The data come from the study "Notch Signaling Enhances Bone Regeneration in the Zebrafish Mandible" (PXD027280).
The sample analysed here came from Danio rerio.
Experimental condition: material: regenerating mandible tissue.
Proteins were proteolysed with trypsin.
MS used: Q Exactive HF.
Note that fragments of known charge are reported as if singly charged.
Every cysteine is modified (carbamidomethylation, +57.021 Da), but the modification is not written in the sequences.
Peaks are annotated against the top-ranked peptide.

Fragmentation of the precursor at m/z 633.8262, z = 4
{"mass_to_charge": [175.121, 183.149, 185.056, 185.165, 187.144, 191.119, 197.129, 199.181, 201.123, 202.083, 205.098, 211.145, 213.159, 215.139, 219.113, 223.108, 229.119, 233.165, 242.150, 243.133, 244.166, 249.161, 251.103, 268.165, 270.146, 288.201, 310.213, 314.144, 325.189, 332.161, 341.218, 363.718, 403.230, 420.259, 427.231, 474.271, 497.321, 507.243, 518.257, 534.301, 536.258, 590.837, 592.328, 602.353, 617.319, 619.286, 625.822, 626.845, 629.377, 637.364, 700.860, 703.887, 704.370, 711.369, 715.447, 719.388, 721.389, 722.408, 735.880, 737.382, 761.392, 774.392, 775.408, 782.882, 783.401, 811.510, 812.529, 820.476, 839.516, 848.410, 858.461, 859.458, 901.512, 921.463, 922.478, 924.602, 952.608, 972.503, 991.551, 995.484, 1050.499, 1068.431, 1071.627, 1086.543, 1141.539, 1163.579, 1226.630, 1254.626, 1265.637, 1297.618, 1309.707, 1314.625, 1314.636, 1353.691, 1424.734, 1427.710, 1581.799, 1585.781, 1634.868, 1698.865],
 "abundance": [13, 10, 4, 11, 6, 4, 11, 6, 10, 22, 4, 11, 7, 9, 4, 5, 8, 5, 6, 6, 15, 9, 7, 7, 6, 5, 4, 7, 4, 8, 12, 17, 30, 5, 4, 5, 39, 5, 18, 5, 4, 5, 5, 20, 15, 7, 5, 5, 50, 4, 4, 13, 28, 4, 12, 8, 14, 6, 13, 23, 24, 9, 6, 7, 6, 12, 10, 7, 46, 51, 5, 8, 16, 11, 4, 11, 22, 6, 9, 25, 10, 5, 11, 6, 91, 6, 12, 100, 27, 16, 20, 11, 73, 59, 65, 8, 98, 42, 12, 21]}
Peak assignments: 403.230 -> y3 +LRD | 518.257 -> y4 +D | 617.319 -> y5 +V | 848.410 -> y8 +GSS | 995.484 -> y9 +F | 592.328 -> b5 | 507.243 -> b8²⁺ +YEE | 1141.539 -> b9 +Q | 1254.626 -> b10 +L | 1353.691 -> b11 +V | 1424.734 -> b12 +A | 737.382 -> b6-H2O | 1226.630 -> a10 | 341.218 -> internal-QLV
Plausible peptides:
#1 RNIAHYEEQLVALFGSSVDLRD | near certain
Molecular formula: C111H174N32O36
Calculated mass: 2531.2769 Da
Mass error: -0.5 ppm
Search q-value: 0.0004
Protein: cAMP-dependent protein kinase type II-alpha regulatory subunit (prkar2aa, A9C3T0)